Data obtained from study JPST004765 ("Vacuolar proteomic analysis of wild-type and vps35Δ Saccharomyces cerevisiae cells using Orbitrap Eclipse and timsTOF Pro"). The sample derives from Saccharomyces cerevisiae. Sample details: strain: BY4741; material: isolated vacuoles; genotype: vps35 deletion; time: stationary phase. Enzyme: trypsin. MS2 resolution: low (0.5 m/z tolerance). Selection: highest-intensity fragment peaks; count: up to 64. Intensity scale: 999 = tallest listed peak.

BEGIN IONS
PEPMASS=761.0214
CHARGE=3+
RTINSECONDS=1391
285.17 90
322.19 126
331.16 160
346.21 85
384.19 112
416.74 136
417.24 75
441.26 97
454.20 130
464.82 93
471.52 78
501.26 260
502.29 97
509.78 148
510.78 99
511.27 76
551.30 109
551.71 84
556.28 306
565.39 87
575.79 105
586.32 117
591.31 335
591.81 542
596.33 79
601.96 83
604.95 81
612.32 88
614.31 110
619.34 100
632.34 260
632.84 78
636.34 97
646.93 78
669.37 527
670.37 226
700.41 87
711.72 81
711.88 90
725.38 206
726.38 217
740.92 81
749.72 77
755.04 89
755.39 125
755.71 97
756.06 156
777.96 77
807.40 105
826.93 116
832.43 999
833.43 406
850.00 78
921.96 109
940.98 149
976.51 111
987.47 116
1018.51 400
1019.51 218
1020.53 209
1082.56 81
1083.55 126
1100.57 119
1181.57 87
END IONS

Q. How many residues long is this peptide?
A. 18 residues.

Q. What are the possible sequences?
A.
* ENSANLKDDIYWYLDYMK [0.99]

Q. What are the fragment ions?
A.
b3	331.16
b4-18	384.19
y6^2	416.74
y3	441.26
y7^2	509.78
y4	556.28
y8^2	591.31
b6-17	612.32
b11^2	632.34
y5	669.37
y5 isotope	670.37
b12^2	725.38
precursor-18^3	755.39
y12^2	826.93
y6	832.43
y6 isotope	833.43
b9	987.47
y7	1018.51
b10-18	1082.56
b10	1100.57
y8	1181.57

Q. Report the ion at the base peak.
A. Peak at m/z 832.43, assigned y6: the last 6 residues (YLDYMK), charge 1+.

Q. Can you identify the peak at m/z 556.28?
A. The peak at m/z 556.28 is assigned to y4, which represents the last 4 residues (DYMK), charge 1+.

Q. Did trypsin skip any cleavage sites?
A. 1 missed, following K7.

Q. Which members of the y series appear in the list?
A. y3, y4, y5, y6, y7, y8 and y12.